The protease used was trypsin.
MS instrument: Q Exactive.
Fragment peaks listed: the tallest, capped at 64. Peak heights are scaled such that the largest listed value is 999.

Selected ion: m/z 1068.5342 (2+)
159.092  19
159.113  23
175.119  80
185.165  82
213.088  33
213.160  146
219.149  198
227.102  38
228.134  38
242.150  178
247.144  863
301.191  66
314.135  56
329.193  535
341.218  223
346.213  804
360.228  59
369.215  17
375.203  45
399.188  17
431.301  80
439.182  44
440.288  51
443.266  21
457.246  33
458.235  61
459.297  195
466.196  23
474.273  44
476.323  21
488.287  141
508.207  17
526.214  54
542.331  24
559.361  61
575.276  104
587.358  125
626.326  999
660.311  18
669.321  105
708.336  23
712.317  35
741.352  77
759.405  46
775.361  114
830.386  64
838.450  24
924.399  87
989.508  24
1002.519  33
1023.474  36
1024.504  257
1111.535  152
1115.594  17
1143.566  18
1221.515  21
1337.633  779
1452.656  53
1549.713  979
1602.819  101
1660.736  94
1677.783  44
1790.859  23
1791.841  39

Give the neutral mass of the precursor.
The calculation (m/z − 1.00728) × 2 returns 2135.054 Da.

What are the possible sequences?
VFVLQPDPESPSVDPAEPGR - 99%

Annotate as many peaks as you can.
y1 175.119 | int(VL-CO) 185.165 | int(PD) 213.088 | int(VL) 213.160 | a2 219.149 | int(PE) 227.102 | int(LQ) 242.150 | b2 247.144 | int(PES) 314.135 | y3 329.193 | int(VLQ) 341.218 | b3 346.213 | int(FVL) 360.228 | int(PSVD) 399.188 | a4 431.301 | int(PDPE) 439.182 | y4 458.235 | b4 459.297 | int(FVLQ) 488.287 | int(PDPES) 526.214 | a5 559.361 | b5 587.358 | y6 626.326 | y13-H2O²⁺ 660.311 | y13²⁺ 669.321 | y7 741.352 | y15²⁺ 775.361 | y16-H2O²⁺ 830.386 | y10 1024.504 | y11 1111.535 | y13 1337.633 | y14 1452.656 | y15 1549.713 | y16-NH3 1660.736 | y16 1677.783 | y17 1790.859

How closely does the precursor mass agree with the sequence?
Calculation gives m/z 1068.5340, hence an error of +0.2 ppm.

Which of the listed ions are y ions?
y1, y3, y4, y6, y7, y10, y11, y13, y14, y15, y16 and y17.